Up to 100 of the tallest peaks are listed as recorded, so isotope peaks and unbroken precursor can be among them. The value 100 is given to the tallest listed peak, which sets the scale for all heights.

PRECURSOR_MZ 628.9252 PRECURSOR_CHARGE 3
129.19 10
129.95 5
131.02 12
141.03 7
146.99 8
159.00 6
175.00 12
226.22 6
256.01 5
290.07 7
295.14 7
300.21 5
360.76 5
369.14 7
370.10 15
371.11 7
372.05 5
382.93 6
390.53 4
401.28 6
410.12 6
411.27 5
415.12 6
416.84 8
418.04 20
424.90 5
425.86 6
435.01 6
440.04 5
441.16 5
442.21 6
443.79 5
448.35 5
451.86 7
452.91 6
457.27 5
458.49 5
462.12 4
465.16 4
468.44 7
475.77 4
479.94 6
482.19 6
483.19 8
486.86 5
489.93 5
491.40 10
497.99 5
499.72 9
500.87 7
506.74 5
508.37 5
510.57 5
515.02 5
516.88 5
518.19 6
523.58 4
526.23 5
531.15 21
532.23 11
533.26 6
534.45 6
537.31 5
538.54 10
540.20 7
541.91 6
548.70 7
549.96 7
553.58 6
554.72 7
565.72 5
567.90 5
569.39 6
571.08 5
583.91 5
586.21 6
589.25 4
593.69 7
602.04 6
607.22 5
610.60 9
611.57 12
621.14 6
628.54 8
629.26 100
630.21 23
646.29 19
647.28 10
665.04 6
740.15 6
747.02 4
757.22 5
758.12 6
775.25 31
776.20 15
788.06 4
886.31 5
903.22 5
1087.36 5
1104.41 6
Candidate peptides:
- GTDDS(+79.97)PKNSQEDLQDR, 0.80
- GT(+79.97)DDSPKNSQEDLQDR, 0.15
Peak identities for the leading candidate: 175.00 y1; 290.07 y2; 418.04 y3; 531.15 y4; 646.29 y5; 775.25 y6; 903.22 y7; 1104.41 y9; 159.00 b2; 448.35 b8(2+); 491.40 b9(2+); 886.31 y7-17; 256.01 b3-18; 506.74 b10-98(2+); 131.02 a2; 611.57 b11-17(2+) or b11-18(2+); 647.28 y5 isotope; 776.20 y6 isotope

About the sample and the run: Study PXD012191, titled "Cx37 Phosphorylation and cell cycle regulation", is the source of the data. Species: Mus musculus. The instrument in this experiment was Orbitrap Fusion Lumos. Low-resolution MS/MS; allow 0.5 m/z on fragment masses.